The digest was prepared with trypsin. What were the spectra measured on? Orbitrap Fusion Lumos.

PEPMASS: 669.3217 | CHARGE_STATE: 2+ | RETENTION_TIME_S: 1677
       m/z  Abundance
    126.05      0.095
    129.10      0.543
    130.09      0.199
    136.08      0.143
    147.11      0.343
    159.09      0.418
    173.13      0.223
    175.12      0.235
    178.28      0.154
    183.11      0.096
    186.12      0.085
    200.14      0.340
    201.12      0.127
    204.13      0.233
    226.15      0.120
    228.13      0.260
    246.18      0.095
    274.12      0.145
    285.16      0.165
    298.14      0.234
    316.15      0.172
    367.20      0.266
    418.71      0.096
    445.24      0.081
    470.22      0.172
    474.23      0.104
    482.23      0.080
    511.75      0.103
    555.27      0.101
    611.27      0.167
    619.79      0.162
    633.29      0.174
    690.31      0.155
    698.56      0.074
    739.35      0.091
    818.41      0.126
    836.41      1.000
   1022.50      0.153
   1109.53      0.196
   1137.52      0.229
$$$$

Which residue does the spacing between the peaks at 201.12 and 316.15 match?
The distance between the peaks is 115.03, which fits the residue mass of aspartate (D), 115.03.

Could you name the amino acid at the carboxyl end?
K, lysine.

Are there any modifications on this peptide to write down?
No, nothing to report.

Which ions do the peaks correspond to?
- 147.11: y1 +K
- 204.13: y2 +G
- 367.20: y3 +Y
- 482.23: y4 +D
- 611.27: y5 +E
- 739.35: y6 +K
- 836.41: y7 +P
- 418.71: y7²⁺
- 1022.50: y8 +W
- 511.75: y8²⁺
- 1137.52: y9 +D
- 619.79: y10²⁺ +T
- 201.12: b2 +VT
- 316.15: b3 +D
- 129.10: y1-H2O
- 130.09: y1-NH3
- 186.12: y2-H2O
- 818.41: y7-H2O
- 183.11: b2-H2O
- 298.14: b3-H2O
- 173.13: a2
- 226.15: internal-PK
- 470.22: internal-PKED
- 633.29: internal-PKEDY
- 690.31: internal-PKEDYG
- 136.08: imm. Y
- 159.09: imm. W

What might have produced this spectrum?
VTDWPKEDYGK (0.99)

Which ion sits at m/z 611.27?
Ion y5 is the peak at m/z 611.27: the last 5 residues (EDYGK), charge 1+.

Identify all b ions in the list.
b2 and b3.